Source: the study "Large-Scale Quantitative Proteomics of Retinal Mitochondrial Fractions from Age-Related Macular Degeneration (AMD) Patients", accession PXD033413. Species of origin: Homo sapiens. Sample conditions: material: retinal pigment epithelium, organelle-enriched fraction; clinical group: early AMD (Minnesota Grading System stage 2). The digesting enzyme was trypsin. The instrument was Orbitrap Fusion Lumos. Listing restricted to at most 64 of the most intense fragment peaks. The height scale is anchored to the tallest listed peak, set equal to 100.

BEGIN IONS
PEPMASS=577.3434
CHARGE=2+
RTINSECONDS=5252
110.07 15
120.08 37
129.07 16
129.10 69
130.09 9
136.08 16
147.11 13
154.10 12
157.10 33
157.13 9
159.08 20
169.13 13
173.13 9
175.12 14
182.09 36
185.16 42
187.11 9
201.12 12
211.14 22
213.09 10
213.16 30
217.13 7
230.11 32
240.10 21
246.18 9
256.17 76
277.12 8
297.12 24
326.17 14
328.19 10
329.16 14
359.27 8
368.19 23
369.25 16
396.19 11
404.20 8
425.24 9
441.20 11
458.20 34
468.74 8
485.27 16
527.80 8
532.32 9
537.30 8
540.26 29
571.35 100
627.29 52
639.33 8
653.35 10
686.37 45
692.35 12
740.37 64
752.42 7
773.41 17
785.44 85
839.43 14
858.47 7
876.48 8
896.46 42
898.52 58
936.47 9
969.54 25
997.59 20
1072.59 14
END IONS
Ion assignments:
  147.11 y1 +K
  246.18 y2 +V
  359.27 y3 +L
  571.35 y5 +PD
  686.37 y6 +D
  785.44 y7 +V
  898.52 y8 +L
  997.59 y9 +V
  157.10 b2 +GV
  256.17 b3 +V
  369.25 b4 +L
  130.09 y1-17
  129.10 a2
  326.17 PDL internal
  328.19 LVD internal
  425.24 LVDP internal
  441.20 DPDL internal
First choice: GVVLVDPDLVK 0.99
Modifications: none
Monoisotopic mass: 1152.6754 Da
Precursor mass error: -2.8 ppm
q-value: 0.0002
From protein: S-arrestin (SAG, P10523)
Protein positions: 47-57
Species: Homo sapiens
Observed mass: 1152.672 Da